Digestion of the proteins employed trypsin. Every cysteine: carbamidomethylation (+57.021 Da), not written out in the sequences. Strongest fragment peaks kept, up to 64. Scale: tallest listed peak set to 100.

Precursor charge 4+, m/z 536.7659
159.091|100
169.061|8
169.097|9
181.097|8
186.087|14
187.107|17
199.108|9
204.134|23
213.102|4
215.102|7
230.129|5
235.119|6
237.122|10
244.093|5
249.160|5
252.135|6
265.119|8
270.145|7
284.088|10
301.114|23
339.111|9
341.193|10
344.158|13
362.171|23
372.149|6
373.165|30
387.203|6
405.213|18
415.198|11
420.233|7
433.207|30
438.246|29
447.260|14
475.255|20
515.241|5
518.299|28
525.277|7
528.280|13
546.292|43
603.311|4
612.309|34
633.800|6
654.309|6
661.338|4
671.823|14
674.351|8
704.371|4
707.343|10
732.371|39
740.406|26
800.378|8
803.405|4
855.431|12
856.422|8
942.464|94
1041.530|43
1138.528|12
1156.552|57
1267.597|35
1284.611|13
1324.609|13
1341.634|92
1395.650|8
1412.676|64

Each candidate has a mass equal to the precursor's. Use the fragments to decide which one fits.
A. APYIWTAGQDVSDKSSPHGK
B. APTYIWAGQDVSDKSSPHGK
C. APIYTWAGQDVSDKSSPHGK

B. The b and y ion matches total 16 for A, 20 for B and 17 for C.

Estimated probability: 99%
Explained peaks: {"204.134": "y2", "341.193": "y3", "438.246": "y4", "525.277": "y5", "612.309": "y6", "740.406": "y7", "855.431": "y8", "942.464": "y9", "1041.530": "y10", "1156.552": "y11", "1284.611": "y12", "1341.634": "y13", "1412.676": "y14", "856.422": "y16++", "169.097": "b2", "270.145": "b3", "433.207": "b4", "546.292": "b5", "732.371": "b6", "803.405": "b7", "187.107": "y2-NH3", "420.233": "y4-H2O", "1267.597": "y12-NH3", "633.800": "y12-H2O++", "1324.609": "y13-NH3", "1395.650": "y14-NH3", "252.135": "b3-H2O", "415.198": "b4-H2O", "528.280": "b5-H2O", "405.213": "a4", "518.299": "a5", "704.371": "a6", "181.097": "internal PT-H2O", "186.087": "internal GQ", "199.108": "internal PT", "215.102": "internal DV", "235.119": "internal PH", "237.122": "internal TY-CO", "244.093": "internal QD", "265.119": "internal TY", "301.114": "internal GQD", "344.158": "internal PTY-H2O", "362.171": "internal PTY", "372.149": "internal AGQD", "475.255": "internal PTYI", "661.338": "internal PTYIW", "159.091": "immonium W"}